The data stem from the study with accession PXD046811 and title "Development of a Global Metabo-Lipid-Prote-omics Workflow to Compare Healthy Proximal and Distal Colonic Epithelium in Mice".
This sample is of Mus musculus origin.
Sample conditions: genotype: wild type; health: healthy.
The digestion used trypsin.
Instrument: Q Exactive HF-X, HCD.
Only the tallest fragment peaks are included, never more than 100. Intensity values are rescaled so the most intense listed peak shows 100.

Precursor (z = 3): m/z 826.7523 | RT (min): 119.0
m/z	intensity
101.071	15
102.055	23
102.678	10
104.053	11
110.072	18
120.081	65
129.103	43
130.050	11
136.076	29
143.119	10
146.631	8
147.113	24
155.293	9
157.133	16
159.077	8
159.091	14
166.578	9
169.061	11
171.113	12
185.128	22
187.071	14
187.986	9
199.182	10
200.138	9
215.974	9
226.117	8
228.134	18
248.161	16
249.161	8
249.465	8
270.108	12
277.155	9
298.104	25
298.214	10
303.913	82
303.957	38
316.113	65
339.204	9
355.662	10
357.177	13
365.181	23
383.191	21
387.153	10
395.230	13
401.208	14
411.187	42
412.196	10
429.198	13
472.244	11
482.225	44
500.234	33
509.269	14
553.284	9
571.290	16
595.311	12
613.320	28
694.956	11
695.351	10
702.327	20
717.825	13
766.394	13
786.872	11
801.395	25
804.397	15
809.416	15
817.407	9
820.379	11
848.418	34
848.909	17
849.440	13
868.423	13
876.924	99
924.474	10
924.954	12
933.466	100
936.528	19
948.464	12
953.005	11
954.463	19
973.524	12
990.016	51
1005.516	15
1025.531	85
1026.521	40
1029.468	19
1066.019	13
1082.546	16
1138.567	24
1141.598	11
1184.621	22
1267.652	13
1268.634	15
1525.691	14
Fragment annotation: 147.113: y1 +K | 248.161: y2 +T | 395.230: y3 +F | 509.269: y4 +N | 695.351: y5 +W | 936.528: y7 +KL | 848.418: y14 2+ | 876.924: y15 2+ +G | 933.466: y16 2+ +L | 990.016: y17 2+ +I | 1025.531: y18 2+ +A | 187.071: b2 +EG | 316.113: b3 +E | 429.198: b4 +I | 500.234: b5 +A | 613.320: b6 +I | 129.103: y1-H2O | 868.423: y15-NH3 2+ | 924.474: y16-H2O 2+ | 924.954: y16-NH3 2+ | 169.061: b2-H2O | 298.104: b3-H2O | 411.187: b4-H2O | 482.225: b5-H2O | 595.311: b6-H2O | 102.055: a1 | 159.077: a2 | 472.244: a5 | 143.119: int(LG-CO) | 157.133: int(IA-CO) | 171.113: int(LG) | 185.128: int(IA) | 228.134: int(LGG) | 298.214: int(IAI) | 357.177: int(GGIE) | 120.081: immonium F | 159.091: immonium W
Likeliest peptide: EGEIAILGGIEEESDKLWNFTK
Reliability: confident
PTMs: none
Error: +1.0 ppm
Bonds covered: 13 of 21
Organism: Mus musculus
Measured neutral mass: 2477.235 Da